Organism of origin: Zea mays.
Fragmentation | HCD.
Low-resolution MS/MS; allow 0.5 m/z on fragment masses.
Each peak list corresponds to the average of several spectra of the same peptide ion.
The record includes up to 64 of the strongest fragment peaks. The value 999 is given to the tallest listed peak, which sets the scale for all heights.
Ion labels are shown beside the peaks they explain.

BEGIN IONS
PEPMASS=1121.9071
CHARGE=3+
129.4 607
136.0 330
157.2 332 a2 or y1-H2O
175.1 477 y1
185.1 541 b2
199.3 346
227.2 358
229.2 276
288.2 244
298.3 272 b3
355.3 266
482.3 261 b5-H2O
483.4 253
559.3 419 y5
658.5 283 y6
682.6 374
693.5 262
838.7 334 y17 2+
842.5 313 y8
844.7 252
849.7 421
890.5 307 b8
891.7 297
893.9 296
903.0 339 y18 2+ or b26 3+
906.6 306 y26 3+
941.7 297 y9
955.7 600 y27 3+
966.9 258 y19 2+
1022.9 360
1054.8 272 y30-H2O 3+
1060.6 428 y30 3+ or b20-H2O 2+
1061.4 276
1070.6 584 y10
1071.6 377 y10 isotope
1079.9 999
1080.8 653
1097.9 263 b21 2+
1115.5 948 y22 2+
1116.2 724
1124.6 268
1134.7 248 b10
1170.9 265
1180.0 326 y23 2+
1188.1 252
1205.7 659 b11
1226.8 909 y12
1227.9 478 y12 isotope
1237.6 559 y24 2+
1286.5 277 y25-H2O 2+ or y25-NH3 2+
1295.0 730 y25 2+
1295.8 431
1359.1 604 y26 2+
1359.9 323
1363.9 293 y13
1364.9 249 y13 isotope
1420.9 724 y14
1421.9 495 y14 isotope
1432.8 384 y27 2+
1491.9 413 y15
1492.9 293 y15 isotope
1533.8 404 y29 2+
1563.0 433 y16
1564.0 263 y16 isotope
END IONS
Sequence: AIISDFKDDEAPEQQ[+0.9840]LAAGHGVEVALVAALER
Confidence: moderate, 75%
Alternative assignments: AIISDFKDDEAPEQ[+0.9840]QLAAGHGVEVALVAALER [very weak, 25%]